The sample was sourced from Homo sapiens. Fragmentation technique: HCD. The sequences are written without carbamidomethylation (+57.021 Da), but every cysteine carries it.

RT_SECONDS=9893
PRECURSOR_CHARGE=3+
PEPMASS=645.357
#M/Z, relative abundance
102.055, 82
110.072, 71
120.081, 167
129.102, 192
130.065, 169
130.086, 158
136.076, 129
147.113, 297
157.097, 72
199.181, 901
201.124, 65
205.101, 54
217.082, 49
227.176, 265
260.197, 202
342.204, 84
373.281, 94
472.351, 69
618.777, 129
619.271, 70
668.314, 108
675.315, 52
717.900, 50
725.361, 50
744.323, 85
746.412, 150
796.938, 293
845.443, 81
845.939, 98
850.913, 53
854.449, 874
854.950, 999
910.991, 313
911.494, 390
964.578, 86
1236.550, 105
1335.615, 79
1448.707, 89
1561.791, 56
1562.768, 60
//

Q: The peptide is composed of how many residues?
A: Number of residues: 18.

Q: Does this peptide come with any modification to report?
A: Yes, it carries deamidation on N10.

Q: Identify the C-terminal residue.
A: Lysine, written K.

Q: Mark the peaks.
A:
147.11,y1 +K
260.20,y2 +L
373.28,y3 +L
472.35,y4 +V
964.58,y8
717.90,y13^2
746.41,y14^2 +G
796.94,y15^2 +T
854.45,y16^2 +D
910.99,y17^2 +L
227.18,b2 +IL
342.20,b3 +D
1561.79,b15
129.10,y1-18
130.09,y1-17
845.44,y16-18^2
845.94,y16-17^2
199.18,a2
217.08,internal-DT
102.06,immonium E
136.08,immonium Y
854.95,y16^2 M+1
911.49,y17^2 M+1

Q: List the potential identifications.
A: ILDTGAAGRN[Deamidated]SYLEVLLK, secure, 99%

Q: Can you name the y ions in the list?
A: y1, y2, y3, y4, y8, y13, y14, y15, y16 and y17.

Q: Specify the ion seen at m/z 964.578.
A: At m/z 964.578: y8, corresponding to the last 8 residues (SYLEVLLK), charge 1+.

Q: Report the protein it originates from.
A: Protein disulfide-isomerase A6 (PDIA6, Q15084), residues 305 to 322.

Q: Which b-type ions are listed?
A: b2, b3 and b15.